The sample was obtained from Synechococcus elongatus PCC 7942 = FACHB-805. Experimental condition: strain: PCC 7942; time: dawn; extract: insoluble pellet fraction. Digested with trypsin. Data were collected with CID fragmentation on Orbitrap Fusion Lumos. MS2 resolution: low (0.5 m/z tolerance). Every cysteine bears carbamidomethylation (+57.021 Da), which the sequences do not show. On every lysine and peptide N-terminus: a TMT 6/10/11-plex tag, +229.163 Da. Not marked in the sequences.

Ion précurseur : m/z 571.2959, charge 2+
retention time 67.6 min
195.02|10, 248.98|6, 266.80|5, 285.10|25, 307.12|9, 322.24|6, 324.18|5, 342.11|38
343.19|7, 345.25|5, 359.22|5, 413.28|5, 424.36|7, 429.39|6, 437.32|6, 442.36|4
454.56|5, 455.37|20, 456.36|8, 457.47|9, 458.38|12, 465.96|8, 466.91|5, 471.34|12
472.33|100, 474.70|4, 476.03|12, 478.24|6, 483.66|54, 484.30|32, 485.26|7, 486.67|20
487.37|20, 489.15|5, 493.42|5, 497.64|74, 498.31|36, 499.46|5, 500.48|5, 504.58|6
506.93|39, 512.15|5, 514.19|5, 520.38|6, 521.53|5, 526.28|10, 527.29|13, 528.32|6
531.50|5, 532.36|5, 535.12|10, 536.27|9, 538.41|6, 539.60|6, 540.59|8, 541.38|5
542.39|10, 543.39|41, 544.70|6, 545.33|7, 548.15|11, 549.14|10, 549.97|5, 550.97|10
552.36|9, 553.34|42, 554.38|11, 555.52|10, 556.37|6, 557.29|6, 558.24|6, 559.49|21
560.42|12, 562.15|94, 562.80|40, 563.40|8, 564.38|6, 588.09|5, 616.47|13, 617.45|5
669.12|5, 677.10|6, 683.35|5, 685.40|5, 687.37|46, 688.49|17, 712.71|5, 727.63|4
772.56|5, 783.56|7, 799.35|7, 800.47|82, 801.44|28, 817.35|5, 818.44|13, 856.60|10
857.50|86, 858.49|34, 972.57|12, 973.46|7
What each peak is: 285.10 y2, 342.11 y3, 455.37 y4, 526.28 y5, 359.22 b1, 545.33 b2, 616.47 b3, 687.37 b4, 800.47 b5, 857.50 b6, 324.18 y3-H2O, 437.32 y4-H2O, 527.29 b2-H2O, 562.15 prec-H2O++, 456.36 y4 13C, 617.45 b3 13C, 688.49 b4 13C, 801.44 b5 13C, 858.49 b6 13C
Assignment: EWAAIGHE
Posterior probability: 0.99
Mods: only the fixed ones; Elemental formula: C49[13C]4H77N12[15N]O15; Precursor error: +0.5 ppm; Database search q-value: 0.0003; From protein: Uncharacterized protein (Synpcc7942_0204, Q31RT3); Neutral mass: 1140.577 Da; Order not shown by the fragments: H7-E8